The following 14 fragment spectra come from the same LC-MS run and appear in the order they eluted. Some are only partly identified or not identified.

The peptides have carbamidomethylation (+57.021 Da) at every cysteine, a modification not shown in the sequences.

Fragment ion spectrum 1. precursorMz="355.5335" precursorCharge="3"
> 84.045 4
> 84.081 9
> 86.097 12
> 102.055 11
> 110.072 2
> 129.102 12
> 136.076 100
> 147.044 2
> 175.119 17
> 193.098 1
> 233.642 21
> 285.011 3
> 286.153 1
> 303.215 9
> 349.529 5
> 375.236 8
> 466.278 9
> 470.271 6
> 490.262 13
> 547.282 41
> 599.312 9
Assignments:
175.119  y1+ +R
303.215  y2+ +K
466.278  y3+ +Y
233.642  y3++
286.153  b2+ +ER
470.271  b4+ +IA
599.312  b5+ +E
102.055  a1+
349.529  precursor-H2O+++
84.045  immonium E-H2O
84.081  immonium K-NH3
86.097  immonium L/I
136.076  immonium Y
Shortlist:
1. ERIAEYKR	99%

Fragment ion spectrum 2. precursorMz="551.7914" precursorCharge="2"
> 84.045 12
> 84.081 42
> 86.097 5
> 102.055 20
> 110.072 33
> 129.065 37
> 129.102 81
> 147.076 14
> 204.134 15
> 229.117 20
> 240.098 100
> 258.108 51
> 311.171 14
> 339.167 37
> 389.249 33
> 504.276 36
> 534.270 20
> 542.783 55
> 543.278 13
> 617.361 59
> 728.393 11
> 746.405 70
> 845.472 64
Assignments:
204.134  y2+ +GK
389.249  y4+ +GK
504.276  y5+ +D
617.361  y6+ +L
746.405  y7+ +E
845.472  y8+ +V
258.108  b2+ +EQ
129.102  y1-H2O+
728.393  y7-H2O+
240.098  b2-H2O+
339.167  b3-H2O+
102.055  a1+
542.783  precursor-H2O++
543.278  precursor-NH3++
229.117  internal VE
84.045  immonium E-H2O
84.081  immonium K-NH3
86.097  immonium L/I
Shortlist:
1. EQVELDGKGK	99%

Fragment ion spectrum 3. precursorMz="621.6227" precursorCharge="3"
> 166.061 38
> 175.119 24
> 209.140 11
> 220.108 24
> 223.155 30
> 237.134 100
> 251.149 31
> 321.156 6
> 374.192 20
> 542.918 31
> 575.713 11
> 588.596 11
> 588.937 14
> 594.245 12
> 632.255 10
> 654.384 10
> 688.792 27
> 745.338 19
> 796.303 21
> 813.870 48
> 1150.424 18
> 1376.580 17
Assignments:
175.119  y1+ +R
594.245  y5+
796.303  y7+ +SD
1150.424  y10+ +CGH
575.713  y10++
632.255  y11++ +I
1376.580  y12+ +I
688.792  y12++
745.338  y13++ +I
813.870  y14++ +H
542.918  y14+++
588.596  y15+++ +H
237.134  b2+ +VH
374.192  b3+ +H
209.140  a2+
223.155  internal HI-CO
251.149  internal HI
Shortlist:
1. VHHIIICGHSDCGAMR	99%

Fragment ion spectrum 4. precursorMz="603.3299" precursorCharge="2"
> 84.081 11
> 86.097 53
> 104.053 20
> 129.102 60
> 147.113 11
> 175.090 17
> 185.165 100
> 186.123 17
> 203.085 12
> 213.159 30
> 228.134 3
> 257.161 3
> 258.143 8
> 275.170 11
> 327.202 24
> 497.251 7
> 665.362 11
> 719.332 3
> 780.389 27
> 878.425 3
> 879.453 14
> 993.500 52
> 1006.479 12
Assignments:
147.113  y1+ +K
275.170  y2+ +Q
665.362  y5+ +FKD
780.389  y6+ +D
879.453  y7+ +V
993.500  y8+ +N
497.251  y8++
213.159  b2+ +VI
327.202  b3+ +N
129.102  y1-H2O+
257.161  y2-H2O+
258.143  y2-NH3+
185.165  a2+
228.134  internal IN
84.081  immonium K-NH3
86.097  immonium L/I
Shortlist:
1. VINVDFKDQK	70%
2. VLNVDFKDQK	30%

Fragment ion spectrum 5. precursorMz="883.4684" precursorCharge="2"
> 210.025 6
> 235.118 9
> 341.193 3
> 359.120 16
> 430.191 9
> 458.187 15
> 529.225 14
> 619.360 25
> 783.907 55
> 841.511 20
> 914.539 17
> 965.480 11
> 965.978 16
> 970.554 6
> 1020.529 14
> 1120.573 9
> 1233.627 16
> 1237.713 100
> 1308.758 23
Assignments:
841.511  y8+
970.554  y9+ +E
1237.713  y12+ +PAV
619.360  y12++
1308.758  y13+ +A
359.120  b4+
458.187  b5+ +V
529.225  b6+ +A
430.191  a5+
Shortlist:
1. AGDDVAPAVEPAVKVEAK	90%

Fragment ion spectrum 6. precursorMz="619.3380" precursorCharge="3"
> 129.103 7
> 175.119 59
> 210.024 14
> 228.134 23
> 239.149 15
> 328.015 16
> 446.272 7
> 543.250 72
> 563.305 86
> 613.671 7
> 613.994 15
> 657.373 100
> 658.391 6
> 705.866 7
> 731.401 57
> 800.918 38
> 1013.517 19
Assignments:
175.119  y1+ +R
446.272  y4+ +GTL
731.401  y7+ +GVE
657.373  y12++
800.918  y15++ +DGD
543.250  b5+
563.305  b10++
705.866  b13++ +GVE
239.149  b2-NH3+
613.671  precursor-NH3+++
Shortlist:
1. VRDGDIVRVDGVEGTLR	90%

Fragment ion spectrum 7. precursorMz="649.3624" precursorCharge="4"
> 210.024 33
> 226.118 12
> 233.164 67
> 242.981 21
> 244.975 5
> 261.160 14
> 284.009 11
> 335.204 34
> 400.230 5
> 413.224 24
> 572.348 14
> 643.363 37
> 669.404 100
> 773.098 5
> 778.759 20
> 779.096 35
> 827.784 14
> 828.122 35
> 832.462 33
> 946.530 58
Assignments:
572.348  y5+
669.404  y6+ +P
335.204  y6++
832.462  y7+ +Y
643.363  y11++
946.530  y16++
778.759  y20+++
827.784  y21+++ +F
261.160  b2+ +IF
233.164  a2+
779.096  y20+++ isotope
828.122  y21+++ isotope
Shortlist:
1. IFEANKPMLKHPDKIYPGQVLR	90%

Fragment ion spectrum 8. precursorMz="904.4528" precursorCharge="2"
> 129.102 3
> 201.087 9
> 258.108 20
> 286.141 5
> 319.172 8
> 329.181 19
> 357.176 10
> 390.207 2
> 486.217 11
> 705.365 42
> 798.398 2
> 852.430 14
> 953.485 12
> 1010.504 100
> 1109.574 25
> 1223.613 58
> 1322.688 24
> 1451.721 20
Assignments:
319.172  y3+ +SGR
390.207  y4+ +A
705.365  y7+ +PFA
852.430  y8+ +F
953.485  y9+ +T
1010.504  y10+ +G
1109.574  y11+ +V
1223.613  y12+ +N
1322.688  y13+ +V
1451.721  y14+ +E
201.087  b2+ +AE
258.108  b3+ +G
357.176  b4+ +V
486.217  b5+ +E
798.398  b8+ +VNV
329.181  a4+
286.141  internal EGV
Shortlist:
1. AEGVEVNVGTFPFAASGR	99%

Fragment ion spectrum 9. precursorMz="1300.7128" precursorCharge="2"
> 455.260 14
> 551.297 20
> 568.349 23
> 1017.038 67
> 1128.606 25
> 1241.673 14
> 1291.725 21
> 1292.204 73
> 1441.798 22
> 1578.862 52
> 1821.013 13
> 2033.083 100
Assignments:
551.297  y5+
1128.606  y10+
1241.673  y11+ +I
1441.798  y13+ +TV
1578.862  y14+ +H
1821.013  y16+ +NK
2033.083  y18+ +PD
1017.038  y18++
455.260  b5+
568.349  b6+ +I
1291.725  precursor-H2O++
1292.204  precursor-NH3++
Shortlist:
1. IAGVNIPDNKHTVISLTYIYGVGR	90%

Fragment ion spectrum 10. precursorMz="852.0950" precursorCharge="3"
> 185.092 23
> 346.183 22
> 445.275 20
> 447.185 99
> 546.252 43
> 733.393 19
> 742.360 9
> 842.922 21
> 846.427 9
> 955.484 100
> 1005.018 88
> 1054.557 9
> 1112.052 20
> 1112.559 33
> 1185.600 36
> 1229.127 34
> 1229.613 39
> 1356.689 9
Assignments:
445.275  y4+
733.393  y13++
955.484  y17++
1005.018  y18++ +V
1054.557  y19++ +V
1112.052  y20++ +D
1185.600  y21++ +F
1229.127  y22++ +S
185.092  b2+ +PS
447.185  b4+ +FD
546.252  b5+ +V
742.360  b13++
846.427  precursor-NH3+++
1112.559  y20++ isotope
Shortlist:
1. PSFDVVSELDKHEVQNAVDNAIK	90%

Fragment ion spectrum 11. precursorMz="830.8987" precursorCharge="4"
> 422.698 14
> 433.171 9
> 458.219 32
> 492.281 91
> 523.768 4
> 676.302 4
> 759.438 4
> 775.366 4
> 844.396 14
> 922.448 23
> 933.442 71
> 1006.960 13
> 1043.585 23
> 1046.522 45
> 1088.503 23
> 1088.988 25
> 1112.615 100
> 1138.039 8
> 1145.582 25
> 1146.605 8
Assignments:
492.281  y4+
922.448  y8+
1006.960  y18++
1088.503  y19++ +Y
1138.039  y20++ +V
676.302  b6+
775.366  b7+ +V
933.442  b9+ +SA
1046.522  b10+ +I
523.768  b10++
1145.582  b11+ +V
844.396  b8-H2O+
422.698  b8-H2O++
458.219  b9-H2O++
Shortlist:
1. RFEADGVSAIVYTDIAKDGMMQGCNVPFTK	90%

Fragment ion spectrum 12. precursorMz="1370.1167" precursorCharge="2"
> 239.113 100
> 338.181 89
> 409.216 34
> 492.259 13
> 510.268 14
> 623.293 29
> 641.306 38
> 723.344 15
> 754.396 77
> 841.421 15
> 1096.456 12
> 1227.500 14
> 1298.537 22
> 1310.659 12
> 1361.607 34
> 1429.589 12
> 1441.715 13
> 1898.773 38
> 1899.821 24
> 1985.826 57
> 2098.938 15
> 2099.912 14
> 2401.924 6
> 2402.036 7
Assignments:
723.344  y6+
1096.456  y9+ +DEE
1227.500  y10+ +M
1298.537  y11+ +A
1429.589  y12+ +M
1898.773  y17+
1985.826  y18+ +S
2098.938  y19+ +L
2402.036  y22+ +ATM
239.113  b2+ +TH
338.181  b3+ +V
409.216  b4+ +A
510.268  b5+ +T
641.306  b6+ +M
754.396  b7+ +L
841.421  b8+ +S
1310.659  b13+
1441.715  b14+ +M
492.259  b5-H2O+
623.293  b6-H2O+
1361.607  precursor-NH3++
Shortlist:
1. THVATMLSGANNLMAMDEEHFGLSY	99%

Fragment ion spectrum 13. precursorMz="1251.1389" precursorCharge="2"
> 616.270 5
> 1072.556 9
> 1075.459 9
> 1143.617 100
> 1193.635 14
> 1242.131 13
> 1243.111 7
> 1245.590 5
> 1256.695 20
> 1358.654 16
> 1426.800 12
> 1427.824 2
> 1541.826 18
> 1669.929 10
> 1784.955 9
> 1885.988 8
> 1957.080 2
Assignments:
1143.617  y11+
1256.695  y12+ +I
1426.800  y14+ +GL
1541.826  y15+ +D
1669.929  y16+ +K
1784.955  y17+ +D
1885.988  y18+ +T
1193.635  y23++
616.270  b6+
1075.459  b10+
1245.590  b12+ +GL
1358.654  b13+ +I
1242.131  precursor-H2O++
Shortlist:
1. DGSVWATDKDGLIPALLAAEMTAR	90%

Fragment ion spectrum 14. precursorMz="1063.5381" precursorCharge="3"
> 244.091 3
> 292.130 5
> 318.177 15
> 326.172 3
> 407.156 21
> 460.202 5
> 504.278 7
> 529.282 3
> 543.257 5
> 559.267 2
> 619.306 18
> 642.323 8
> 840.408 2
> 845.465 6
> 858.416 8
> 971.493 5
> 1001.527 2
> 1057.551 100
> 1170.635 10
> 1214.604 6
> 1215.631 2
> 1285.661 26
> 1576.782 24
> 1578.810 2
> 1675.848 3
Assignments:
318.177  y4+
504.278  y6+ +SV
619.306  y7+ +D
845.465  y9+ +LI
1057.551  y11+ +PD
529.282  y11++
1170.635  y12+ +L
1285.661  y13+ +D
1576.782  y15+ +YQ
1675.848  y16+ +V
460.202  b4+
559.267  b5+ +V
858.416  b8+ +GEL
971.493  b9+ +I
1214.604  b12+ +GAD
840.408  b8-H2O+
244.091  internal QD
292.130  internal YQ
326.172  internal DLP
407.156  internal YQD
Shortlist:
1. TTEQVGELIGADWLVYQDLPDLIDSVGGGK	90%

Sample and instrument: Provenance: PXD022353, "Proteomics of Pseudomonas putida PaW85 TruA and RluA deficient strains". This sample is of Pseudomonas putida KT2440 origin. The sample: strain: PaW85 (KT2440 isogenic); material: whole cells; genotype: truA deletion; medium: M9 glucose + casamino acids; time: mid-log phase. Proteins were digested with trypsin. MS instrument: LTQ Orbitrap XL.